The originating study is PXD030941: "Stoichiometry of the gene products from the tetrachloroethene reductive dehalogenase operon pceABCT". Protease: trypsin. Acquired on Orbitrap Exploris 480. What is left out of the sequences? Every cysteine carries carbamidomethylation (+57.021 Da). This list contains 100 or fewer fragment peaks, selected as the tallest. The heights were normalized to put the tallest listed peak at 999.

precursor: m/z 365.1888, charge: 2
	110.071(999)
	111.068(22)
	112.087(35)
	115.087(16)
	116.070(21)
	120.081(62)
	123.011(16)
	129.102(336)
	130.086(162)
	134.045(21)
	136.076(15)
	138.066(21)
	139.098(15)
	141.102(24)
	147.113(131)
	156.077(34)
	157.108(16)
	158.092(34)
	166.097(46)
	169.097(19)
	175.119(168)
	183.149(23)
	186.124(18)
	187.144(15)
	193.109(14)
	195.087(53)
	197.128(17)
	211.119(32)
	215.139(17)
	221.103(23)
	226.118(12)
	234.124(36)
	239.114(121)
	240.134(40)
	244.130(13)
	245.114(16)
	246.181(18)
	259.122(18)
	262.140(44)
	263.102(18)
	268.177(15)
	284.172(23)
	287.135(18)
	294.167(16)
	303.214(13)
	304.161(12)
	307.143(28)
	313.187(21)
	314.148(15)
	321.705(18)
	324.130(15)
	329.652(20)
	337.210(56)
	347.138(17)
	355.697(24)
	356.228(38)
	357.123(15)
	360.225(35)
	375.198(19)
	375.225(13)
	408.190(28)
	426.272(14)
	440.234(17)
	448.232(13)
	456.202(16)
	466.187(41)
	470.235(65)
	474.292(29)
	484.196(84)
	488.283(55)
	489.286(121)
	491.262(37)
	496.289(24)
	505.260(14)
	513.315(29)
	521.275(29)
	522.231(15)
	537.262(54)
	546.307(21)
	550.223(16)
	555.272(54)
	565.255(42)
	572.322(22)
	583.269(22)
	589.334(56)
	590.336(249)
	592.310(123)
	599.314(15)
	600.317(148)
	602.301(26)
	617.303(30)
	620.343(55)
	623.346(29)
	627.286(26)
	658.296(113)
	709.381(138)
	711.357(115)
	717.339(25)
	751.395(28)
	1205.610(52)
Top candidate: HTMGGVK - very high
Calculated monoisotopic mass: 728.3639 Da
Precursor neutral mass: 728.363 Da
Specificity: one end was not made by the enzyme
Matched peaks:
y1	147.113
y2	246.181
y4	360.225
y5	491.262
y6	592.310
b2	239.114
b5	484.196
b6	583.269
y1-H2O	129.102
y1-NH3	130.086
b2-H2O	221.103
b5-H2O	466.187
b6-H2O	565.255
a2	211.119
a5	456.202
a6	555.272
internal TMGG	347.138
H immonium	110.071